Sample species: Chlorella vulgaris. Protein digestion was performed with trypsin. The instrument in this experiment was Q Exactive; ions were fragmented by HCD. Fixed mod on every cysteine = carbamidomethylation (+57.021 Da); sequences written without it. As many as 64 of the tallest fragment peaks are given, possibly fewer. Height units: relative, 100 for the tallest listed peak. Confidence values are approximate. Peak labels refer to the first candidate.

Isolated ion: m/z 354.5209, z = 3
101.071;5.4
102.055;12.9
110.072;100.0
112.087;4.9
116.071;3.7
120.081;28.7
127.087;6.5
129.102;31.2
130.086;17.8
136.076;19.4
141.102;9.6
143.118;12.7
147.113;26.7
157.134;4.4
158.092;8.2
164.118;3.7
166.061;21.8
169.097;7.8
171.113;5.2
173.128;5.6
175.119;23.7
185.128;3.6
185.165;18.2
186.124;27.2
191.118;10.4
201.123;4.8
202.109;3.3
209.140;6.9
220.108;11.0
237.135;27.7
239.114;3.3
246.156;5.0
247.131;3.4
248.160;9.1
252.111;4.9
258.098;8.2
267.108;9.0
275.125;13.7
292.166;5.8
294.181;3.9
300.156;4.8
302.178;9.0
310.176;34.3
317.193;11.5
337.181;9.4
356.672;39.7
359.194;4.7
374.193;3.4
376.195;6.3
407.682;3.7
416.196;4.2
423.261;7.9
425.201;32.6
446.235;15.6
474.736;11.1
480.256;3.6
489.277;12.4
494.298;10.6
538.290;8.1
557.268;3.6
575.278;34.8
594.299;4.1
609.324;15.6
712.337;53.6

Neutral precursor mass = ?
1060.541 Da, found by subtracting 1.00728 from the m/z and multiplying the difference by 3.

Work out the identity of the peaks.
102.055: imm(E), 110.072: imm(H), 112.087: imm(R-NH3), 158.092: y1-NH3, 175.119: y1, 185.165: a2, 209.140: int(VH-CO), 237.135: int(VH), 239.114: int(HE-CO), 246.156: y2, 247.131: int(HH-CO), 267.108: int(HE), 275.125: int(HH), 317.193: y3, 356.672: y6²⁺, 374.193: int(VHH), 416.196: y7-H2O²⁺, 425.201: y7²⁺, 446.235: y4, 474.736: y8²⁺, 557.268: y5-H2O, 575.278: y5, 712.337: y6

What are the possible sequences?
  IVHHEEAAR: very high